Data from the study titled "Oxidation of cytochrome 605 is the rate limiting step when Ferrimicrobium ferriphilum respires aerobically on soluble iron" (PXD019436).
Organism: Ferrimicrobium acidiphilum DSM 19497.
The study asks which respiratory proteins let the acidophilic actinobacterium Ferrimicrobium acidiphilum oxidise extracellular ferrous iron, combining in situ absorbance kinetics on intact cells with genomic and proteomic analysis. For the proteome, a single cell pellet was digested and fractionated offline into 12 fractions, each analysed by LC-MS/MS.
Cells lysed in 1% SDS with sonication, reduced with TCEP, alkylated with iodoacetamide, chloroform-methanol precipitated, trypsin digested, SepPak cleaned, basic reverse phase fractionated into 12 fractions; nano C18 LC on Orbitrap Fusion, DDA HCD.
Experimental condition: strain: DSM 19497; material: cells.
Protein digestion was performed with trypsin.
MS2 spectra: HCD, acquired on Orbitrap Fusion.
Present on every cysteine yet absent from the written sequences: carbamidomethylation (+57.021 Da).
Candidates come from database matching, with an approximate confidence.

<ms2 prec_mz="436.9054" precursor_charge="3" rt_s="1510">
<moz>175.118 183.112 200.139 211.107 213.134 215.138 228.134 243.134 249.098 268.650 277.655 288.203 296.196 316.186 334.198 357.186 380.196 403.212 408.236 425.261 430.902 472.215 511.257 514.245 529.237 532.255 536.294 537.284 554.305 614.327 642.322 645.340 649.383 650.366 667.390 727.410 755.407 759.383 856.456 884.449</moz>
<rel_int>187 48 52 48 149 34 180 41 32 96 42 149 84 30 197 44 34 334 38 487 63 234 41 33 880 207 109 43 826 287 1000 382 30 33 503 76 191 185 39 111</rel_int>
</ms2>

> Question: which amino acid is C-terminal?
Arginine (R)

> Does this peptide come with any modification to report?
Modifications to report: none.

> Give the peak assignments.
175.118 -> y1, 288.203 -> y2, 425.261 -> y3, 213.134 -> y3 2+, 554.305 -> y4, 277.655 -> y4 2+, 667.390 -> y5, 334.198 -> y5 2+, 357.186 -> b3, 472.215 -> b4, 529.237 -> b5, 642.322 -> b6, 755.407 -> b7, 884.449 -> b8, 511.257 -> b9 2+, 408.236 -> y3-NH3, 536.294 -> y4-H2O, 537.284 -> y4-NH3, 268.650 -> y4-H2O 2+, 649.383 -> y5-H2O, 650.366 -> y5-NH3, 614.327 -> a6, 727.410 -> a7, 856.456 -> a8, 430.902 -> prec-H2O 3+, 215.138 -> internal-LE-CO, 243.134 -> internal-LE, 380.196 -> internal-LEH

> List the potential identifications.
- RAEDGLLEHLR	very high

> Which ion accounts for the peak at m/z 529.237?
The signal at m/z 529.237 is annotated b5: the first 5 residues (RAEDG), charge 1+.

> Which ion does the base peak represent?
At m/z 642.322 the ion is b6, which denotes the first 6 residues (RAEDGL), charge 1+.

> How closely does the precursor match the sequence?
The calculated value is m/z 436.9055, and the resulting error is -0.2 ppm.

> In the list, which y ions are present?
y1, y2, y3, y4 and y5.